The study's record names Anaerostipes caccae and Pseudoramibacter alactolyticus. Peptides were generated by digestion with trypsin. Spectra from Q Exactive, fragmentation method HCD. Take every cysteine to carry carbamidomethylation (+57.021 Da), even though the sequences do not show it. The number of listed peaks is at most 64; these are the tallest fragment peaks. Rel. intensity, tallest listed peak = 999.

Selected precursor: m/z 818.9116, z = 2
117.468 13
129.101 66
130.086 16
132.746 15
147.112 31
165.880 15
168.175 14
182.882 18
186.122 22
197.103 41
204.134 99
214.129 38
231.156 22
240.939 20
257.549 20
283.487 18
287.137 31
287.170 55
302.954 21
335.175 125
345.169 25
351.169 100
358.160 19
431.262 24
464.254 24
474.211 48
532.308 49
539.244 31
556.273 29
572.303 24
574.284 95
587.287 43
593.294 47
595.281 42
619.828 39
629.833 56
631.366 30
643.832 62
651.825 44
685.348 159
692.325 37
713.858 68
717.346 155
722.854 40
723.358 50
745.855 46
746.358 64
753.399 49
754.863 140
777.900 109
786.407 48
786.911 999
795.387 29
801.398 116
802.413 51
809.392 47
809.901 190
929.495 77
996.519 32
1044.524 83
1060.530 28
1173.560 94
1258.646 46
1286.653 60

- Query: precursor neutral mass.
  The m/z less the proton mass (1.00728), all multiplied by 2, is 1635.809 Da.

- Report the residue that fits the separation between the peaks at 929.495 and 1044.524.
  Here the gap is 115.029, a match for aspartate (D) with its residue mass of 115.027.

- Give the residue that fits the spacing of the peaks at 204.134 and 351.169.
  It works out to 147.035, which fits methionine (M) with oxidation (residue mass 147.035).

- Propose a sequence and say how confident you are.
  GRMEQAKKDEIM[Oxidation]GK, very strong, 99%

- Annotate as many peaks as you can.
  {"y1-H2O": 129.101, "y1-NH3": 130.086, "y1": 147.112, "y2-H2O": 186.122, "b2-NH3": 197.103, "y2": 204.134, "b2": 214.129, "y3-CH4SO": 287.170, "b3": 345.169, "y3": 351.169, "DEI internal": 358.160, "y4": 464.254, "b4": 474.211, "b10(2+)": 587.287, "y5": 593.294, "b11(2+)": 643.832, "b12(2+)": 717.346, "b13(2+)": 745.855, "b13(2+)+i": 746.358, "precursor-CH4SO(2+)": 786.911, "b7": 801.398, "precursor-H2O(2+)": 809.901, "b8": 929.495, "b9": 1044.524, "b10": 1173.560, "a11": 1258.646, "b11": 1286.653}

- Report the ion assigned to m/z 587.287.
  Ion b10(2+) is the peak at m/z 587.287: the first 10 residues (GRMEQAKKDE), charge 2+.

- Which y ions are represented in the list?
  y1, y2, y3, y4 and y5.

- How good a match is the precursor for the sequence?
  We calculate m/z 818.9109, so the error is +0.8 ppm.

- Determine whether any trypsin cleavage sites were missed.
  Yes: after R2, K7 and K8 (3 in all).